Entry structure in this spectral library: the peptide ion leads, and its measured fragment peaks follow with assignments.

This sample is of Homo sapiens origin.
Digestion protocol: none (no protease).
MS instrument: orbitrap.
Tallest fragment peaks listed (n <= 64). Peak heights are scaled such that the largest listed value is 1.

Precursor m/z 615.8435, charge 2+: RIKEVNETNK
1. 129.103 ... 0.14 "y1-H2O"
2. 130.736 ... 0.01
3. 130.760 ... 0.03
4. 130.771 ... 0.02
5. 136.062 ... 0.01
6. 147.113 ... 0.02 "y1"
7. 225.099 ... 0.03
8. 226.119 ... 0.01
9. 226.155 ... 0.02
10. 244.129 ... 0.01 "y2-NH3"
11. 261.156 ... 0.03 "y2"
12. 293.195 ... 0.01
13. 354.079 ... 0.01
14. 362.203 ... 0.03 "y3"
15. 527.329 ... 0.02 "b4"
16. 585.384 ... 0.03
17. 606.837 ... 0.04 "parent-H2O++"
18. 607.332 ... 0.07 "parent-NH3++"
19. 624.188 ... 0.01
20. 740.438 ... 0.01 "b6"
21. 841.486 ... 0.01 "a7"
22. 847.421 ... 0.01
23. 869.485 ... 0.04 "b7"
24. 875.422 ... 0.02
25. 877.422 ... 0.01
26. 909.595 ... 0.01
27. 952.516 ... 0.02 "b8-H2O"
28. 970.530 ... 0.04 "b8"
29. 1084.569 ... 0.01 "b9"
30. 1085.561 ... 0.05
31. 1192.752 ... 0.02
32. 1195.646 ... 0.02
33. 1230.679 ... 1.00 "parent"
Match confidence: 99%